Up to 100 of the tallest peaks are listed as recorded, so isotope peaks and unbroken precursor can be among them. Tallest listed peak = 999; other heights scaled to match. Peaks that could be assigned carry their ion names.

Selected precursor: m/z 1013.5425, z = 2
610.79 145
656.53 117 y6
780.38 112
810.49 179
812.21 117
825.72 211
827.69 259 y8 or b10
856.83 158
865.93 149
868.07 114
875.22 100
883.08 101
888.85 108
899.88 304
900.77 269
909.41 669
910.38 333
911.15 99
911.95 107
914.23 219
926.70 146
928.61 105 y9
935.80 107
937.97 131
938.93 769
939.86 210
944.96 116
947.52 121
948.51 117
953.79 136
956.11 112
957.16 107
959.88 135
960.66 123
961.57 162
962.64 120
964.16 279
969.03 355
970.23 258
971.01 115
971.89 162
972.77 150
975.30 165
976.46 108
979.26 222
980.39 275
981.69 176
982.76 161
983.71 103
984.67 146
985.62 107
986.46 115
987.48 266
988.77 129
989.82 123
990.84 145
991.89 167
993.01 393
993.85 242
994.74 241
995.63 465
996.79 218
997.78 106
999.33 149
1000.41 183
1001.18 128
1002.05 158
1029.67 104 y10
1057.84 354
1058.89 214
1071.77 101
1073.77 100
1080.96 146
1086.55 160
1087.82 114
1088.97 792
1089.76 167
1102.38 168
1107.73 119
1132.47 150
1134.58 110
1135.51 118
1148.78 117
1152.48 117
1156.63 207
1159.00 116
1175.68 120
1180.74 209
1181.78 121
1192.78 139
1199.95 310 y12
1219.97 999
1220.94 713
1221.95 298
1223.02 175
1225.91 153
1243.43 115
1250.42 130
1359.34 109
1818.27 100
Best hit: AGVAAGMAVVGLTTGNPEAALR
Posterior probability: 0.90
Modifications: none | Calculated monoisotopic mass: 2025.0677 Da | Backbone bonds with an ion: 4 of 21 | Order not shown by the fragments: A1-V10, G11-L12, T14-N16, P17-R22

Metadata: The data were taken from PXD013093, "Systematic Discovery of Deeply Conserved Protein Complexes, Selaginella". Taxon: Selaginella moellendorffii. The sample was digested using trypsin. Run on Orbitrap Fusion Lumos. Fragment m/z values are accurate only to about 0.5.